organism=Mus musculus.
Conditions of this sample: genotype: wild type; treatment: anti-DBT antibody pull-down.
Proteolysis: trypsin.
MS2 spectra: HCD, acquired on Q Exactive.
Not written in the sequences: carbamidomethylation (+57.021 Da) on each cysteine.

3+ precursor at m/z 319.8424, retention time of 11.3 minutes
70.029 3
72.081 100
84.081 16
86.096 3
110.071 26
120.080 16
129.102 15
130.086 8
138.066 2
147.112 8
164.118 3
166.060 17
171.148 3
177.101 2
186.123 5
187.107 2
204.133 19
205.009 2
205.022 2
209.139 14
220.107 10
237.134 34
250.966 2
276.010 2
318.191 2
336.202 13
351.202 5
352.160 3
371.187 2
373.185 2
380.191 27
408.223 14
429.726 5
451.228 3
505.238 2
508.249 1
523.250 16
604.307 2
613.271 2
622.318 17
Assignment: VVHVN[Deamidated]GFGK
Assignment confidence: very high
Error: -2.7 ppm
Share of listed intensity explained: 86%
Protein match: Dihydrolipoyl dehydrogenase, mitochondrial (Dld, O08749)
Residues the ladder does not order: none
Marked peaks: 72.081 Imm-V | 84.081 Imm-K-NH3 | 110.071 Imm-H | 120.080 Imm-F | 129.102 y1-H2O | 130.086 y1-NH3 | 147.112 y1 | 171.148 a2 | 186.123 y2-H2O | 187.107 y2-NH3 | 204.133 y2 | 209.139 int. VH-CO | 237.134 int. VH | 318.191 b3-H2O | 336.202 b3 | 351.202 y3 | 352.160 int. HVN[Deamidated] | 380.191 y7(2+) | 408.223 y4 | 429.726 y8(2+) | 451.228 int. VHVN[Deamidated] | 523.250 y5 | 622.318 y6